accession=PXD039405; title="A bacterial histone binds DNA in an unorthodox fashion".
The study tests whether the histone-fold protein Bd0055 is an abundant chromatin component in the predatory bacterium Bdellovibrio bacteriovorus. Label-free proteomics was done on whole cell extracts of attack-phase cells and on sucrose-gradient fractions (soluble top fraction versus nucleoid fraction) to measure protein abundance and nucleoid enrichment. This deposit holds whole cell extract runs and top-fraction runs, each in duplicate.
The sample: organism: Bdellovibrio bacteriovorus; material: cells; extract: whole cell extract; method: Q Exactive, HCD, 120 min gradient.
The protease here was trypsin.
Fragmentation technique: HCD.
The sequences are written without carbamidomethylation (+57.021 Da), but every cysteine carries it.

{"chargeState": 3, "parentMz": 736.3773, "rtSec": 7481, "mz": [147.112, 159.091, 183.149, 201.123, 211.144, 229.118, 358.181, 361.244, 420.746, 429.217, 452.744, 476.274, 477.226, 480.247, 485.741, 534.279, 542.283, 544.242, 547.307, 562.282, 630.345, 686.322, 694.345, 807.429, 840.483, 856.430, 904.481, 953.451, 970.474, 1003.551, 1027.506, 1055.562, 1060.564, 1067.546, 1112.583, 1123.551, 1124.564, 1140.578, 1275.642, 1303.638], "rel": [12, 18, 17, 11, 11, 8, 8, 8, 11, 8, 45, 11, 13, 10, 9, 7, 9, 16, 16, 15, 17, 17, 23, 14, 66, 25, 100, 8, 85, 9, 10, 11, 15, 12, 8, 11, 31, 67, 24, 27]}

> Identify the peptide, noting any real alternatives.
WLRDDLGNLGYPLM[+15.9949]ADLTK [firm, 99%]

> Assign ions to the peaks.
904.48,y8+
970.47,b8+
1140.58,b10+
840.48,y8-CH4SO+
452.74,y8++
1124.56,y10+
1303.64,b11+
856.43,b7+
1275.64,a11+
694.35,y6+
159.09,imm W
686.32,b5+
630.35,y6-CH4SO+
183.15,int(PL-CO)
547.31,y5+
544.24,int(PLM[+15.9949]AD)
1060.56,y10-CH4SO+
562.28,b10-NH3++
807.43,y7+
477.23,b8-NH3++
1067.55,y9+
147.11,y1+
420.75,y8-CH4SO++
1123.55,b10-NH3+
201.12,int(DL-CO)
476.27,y4+
211.14,int(PL)
485.74,b8++
542.28,b9++
1003.55,y9-CH4SO+
361.24,y3+
358.18,int(PLM[+15.9949])
229.12,int(DL)
1112.58,a10+
953.45,b8-NH3+
429.22,int(PLM[+15.9949]A)
534.28,y9++

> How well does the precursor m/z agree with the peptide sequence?
That is an error of +0.4 ppm, since the calculated m/z is 736.3770.

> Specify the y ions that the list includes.
y1, y3, y4, y5, y6, y7, y8, y9 and y10.